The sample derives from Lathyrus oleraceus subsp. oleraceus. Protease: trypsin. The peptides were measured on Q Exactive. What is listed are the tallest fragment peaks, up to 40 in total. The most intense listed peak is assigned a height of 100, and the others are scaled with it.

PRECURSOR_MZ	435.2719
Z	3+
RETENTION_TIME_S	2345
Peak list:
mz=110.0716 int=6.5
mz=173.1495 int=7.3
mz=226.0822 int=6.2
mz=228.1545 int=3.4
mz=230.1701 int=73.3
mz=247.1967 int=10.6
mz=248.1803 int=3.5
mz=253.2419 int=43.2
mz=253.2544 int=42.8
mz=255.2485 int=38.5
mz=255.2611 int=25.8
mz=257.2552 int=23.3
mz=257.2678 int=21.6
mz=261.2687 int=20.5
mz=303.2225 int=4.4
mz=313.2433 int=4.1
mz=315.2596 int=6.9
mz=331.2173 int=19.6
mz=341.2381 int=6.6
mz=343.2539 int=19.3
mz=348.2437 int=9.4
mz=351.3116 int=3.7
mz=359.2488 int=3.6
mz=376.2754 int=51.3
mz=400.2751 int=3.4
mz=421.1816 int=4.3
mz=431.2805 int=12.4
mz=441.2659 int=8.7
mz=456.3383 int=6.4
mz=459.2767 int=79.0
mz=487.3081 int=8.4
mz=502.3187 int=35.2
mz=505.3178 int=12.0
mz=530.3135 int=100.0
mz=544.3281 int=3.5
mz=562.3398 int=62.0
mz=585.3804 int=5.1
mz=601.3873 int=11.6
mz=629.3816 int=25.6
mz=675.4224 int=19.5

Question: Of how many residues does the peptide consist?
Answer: Residues: 8.

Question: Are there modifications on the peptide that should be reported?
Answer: Yes. Modification list: a TMT 6/10/11-plex tag on the N-terminus and a TMT 6/10/11-plex tag on K8.

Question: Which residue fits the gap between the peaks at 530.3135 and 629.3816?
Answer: The peaks are 99.0681 apart, matching valine (V) with residue mass 99.0684.

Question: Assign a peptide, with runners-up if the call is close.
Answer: [+229.1629]-TQAVLGEK[+229.1629] [0.99]

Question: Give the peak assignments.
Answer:
  376.28 y1
  505.32 y2
  562.34 y3
  675.42 y4
  331.22 b1
  459.28 b2
  530.31 b3
  629.38 b4
  359.25 y1-NH3
  487.31 y2-H2O
  544.33 y3-H2O
  441.27 b2-H2O
  303.22 a1
  431.28 a2
  502.32 a3
  601.39 a4
  230.17 intact tag

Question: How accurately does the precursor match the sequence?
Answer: The m/z calculates to 435.2710, so the error is +2.0 ppm.

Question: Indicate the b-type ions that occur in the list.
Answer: b1, b2, b3 and b4.